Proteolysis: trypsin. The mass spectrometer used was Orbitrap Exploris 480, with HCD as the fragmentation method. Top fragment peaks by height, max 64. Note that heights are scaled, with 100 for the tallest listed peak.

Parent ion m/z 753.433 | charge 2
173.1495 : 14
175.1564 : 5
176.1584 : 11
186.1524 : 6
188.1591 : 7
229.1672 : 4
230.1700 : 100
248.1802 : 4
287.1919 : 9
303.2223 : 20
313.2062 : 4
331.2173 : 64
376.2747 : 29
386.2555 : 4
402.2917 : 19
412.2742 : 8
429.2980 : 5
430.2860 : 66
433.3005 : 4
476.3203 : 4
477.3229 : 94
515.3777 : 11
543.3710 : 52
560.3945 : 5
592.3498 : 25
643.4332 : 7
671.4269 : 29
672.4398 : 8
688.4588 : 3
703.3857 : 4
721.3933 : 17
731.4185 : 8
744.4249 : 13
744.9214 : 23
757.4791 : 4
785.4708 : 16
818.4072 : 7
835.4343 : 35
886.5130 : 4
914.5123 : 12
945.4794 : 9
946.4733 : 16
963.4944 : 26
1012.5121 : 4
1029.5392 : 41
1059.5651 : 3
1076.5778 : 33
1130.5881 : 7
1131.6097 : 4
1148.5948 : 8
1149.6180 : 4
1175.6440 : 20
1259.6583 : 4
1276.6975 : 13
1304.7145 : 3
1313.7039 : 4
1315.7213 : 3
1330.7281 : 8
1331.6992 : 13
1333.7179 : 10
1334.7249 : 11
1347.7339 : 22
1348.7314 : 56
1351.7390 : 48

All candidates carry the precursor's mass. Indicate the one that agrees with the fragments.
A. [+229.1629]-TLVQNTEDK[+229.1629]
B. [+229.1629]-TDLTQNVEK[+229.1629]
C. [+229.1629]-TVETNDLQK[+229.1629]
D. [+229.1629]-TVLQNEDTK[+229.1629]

(D)
b and y ions with a match: 11 for A, 4 for B, 6 for C and 16 for D.

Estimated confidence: 99%
Fragment assignments: 376.2747: y1 +K[+229.1629], 477.3229: y2 +T, 592.3498: y3 +D, 721.3933: y4 +E, 835.4343: y5 +N, 963.4944: y6 +Q, 1076.5778: y7 +L, 1175.6440: y8 +V, 331.2173: b1 +[+229.1629]-T, 430.2860: b2 +V, 543.3710: b3 +L, 671.4269: b4 +Q, 785.4708: b5 +N, 914.5123: b6 +E, 1029.5392: b7 +D, 1130.5881: b8 +T, 703.3857: y4-H2O, 818.4072: y5-NH3, 945.4794: y6-H2O, 946.4733: y6-NH3, 412.2742: b2-H2O, 1012.5121: b7-NH3, 303.2223: a1, 402.2917: a2, 515.3777: a3, 643.4332: a4, 757.4791: a5, 886.5130: a6, 744.4249: precursor-H2O^2+, 744.9214: precursor-NH3^2+, 230.1700: tag ion